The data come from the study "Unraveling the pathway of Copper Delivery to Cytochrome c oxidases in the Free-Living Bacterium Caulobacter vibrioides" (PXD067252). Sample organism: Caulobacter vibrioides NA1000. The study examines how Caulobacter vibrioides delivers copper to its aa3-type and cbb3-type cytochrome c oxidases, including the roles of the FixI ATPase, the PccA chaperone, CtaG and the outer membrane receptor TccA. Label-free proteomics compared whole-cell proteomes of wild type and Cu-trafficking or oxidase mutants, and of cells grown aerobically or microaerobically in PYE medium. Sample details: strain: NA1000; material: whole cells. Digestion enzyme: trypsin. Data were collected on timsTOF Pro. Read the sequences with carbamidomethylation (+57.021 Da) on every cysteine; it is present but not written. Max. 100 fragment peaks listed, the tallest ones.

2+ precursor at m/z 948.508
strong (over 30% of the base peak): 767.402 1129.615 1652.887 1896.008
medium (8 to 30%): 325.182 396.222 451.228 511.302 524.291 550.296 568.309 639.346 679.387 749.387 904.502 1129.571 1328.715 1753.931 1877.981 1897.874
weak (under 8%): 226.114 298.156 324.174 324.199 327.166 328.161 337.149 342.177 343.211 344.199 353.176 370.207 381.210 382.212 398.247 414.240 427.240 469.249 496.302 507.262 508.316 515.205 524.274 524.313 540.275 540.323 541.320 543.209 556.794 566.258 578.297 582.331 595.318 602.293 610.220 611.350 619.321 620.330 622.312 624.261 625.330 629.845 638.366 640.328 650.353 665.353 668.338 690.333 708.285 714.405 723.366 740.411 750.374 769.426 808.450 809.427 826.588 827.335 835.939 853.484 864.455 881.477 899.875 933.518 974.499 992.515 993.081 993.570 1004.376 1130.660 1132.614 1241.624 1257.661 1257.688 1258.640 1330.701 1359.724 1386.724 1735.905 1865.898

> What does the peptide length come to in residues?
Its length is 19 residues.

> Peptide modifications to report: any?
No, nothing to report.

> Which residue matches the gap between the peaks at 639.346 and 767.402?
A gap of 128.056 fits glutamine (Q), residue mass 128.059.

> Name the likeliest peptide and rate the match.
AATPQVAQPQPQPAPAPAR [0.99]

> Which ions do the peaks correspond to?
343.21 y(3)+ | 414.24 y(4)+ | 511.30 y(5)+ | 582.33 y(6)+ | 679.39 y(7)+ | 904.50 y(9)+ | 1129.62 y(11)+ | 1257.66 y(12)+ | 1328.72 y(13)+ | 714.41 y(14)++ | 1652.89 y(16)+ | 1753.93 y(17)+ | 469.25 b(5)+ | 568.31 b(6)+ | 639.35 b(7)+ | 767.40 b(8)+ | 864.46 b(9)+ | 992.52 b(10)+ | 556.79 y(11)-NH3++ | 1735.91 y(17)-H2O+ | 226.11 b(3)-H2O+ | 451.23 b(5)-H2O+ | 550.30 b(6)-H2O+ | 622.31 b(7)-NH3+ | 749.39 b(8)-H2O+ | 750.37 b(8)-NH3+ | 974.50 b(10)-H2O+ | 611.35 a(7)+ | 1896.01 precursor+ | 327.17 internal-TPQ | 396.22 internal-PQVA | 619.32 internal-PQPQPA

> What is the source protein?
Bactofilin B BacB (bacB, A0A0H3CDZ6), residues 22 to 40.

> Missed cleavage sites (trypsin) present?
No site was missed.

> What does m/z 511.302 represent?
What appears at m/z 511.302 is y(5)+, namely the last 5 residues (PAPAR), charge 1+.